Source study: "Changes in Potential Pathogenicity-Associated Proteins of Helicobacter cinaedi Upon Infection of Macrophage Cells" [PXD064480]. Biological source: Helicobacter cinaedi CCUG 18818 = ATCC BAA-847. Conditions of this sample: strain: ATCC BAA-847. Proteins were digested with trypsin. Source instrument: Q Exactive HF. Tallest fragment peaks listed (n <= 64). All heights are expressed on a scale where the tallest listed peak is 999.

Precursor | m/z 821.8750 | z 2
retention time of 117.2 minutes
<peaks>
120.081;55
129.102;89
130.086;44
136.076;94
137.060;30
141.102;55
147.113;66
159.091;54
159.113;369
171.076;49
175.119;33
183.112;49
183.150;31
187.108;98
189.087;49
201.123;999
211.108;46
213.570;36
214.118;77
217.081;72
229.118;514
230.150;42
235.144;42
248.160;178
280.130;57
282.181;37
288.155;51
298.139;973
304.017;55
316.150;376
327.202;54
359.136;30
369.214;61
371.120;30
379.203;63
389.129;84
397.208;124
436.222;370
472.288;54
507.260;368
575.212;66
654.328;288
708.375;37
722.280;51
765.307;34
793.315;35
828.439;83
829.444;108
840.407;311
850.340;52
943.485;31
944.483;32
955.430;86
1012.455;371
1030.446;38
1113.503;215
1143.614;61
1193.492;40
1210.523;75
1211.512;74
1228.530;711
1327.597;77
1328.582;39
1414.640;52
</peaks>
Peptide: DLSVN[Deamidated]TGDWFAGMTK
Confidence: near certain
Runners-up: none close
Elemental formula: C72H107N17O25S | Calculated mass: 1641.7345 Da | Precursor error: +0.6 ppm | Cleavages seen: 13 of 14 | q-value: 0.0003 | From protein: Fumarate reductase iron-sulfur subunit (frdB, A0AAI8MPD6) | Position in protein: 108-122 | Neutral mass: 1641.735 Da | Residues the ladder does not order: D1-L2
Annotated peaks:
120.081	imm. F
129.102	y1-H2O
130.086	y1-NH3
147.113	y1
159.091	imm. W
159.113	int(SV-CO)
187.108	int(SV)
189.087	int(N[Deamidated]T-CO)
201.123	a2
211.108	b2-H2O
217.081	int(N[Deamidated]T)
229.118	b2
230.150	y2-H2O
248.160	y2
288.155	a3
298.139	b3-H2O
316.150	b3
359.136	int(GDW)
379.203	y3
389.129	int(N[Deamidated]TGD)
397.208	b4-H2O
436.222	y4
507.260	y5
654.328	y6
840.407	y7
955.430	y8
1012.455	y9
1113.503	y10
1210.523	y11-H2O
1211.512	y11-NH3
1228.530	y11
1327.597	y12
1414.640	y13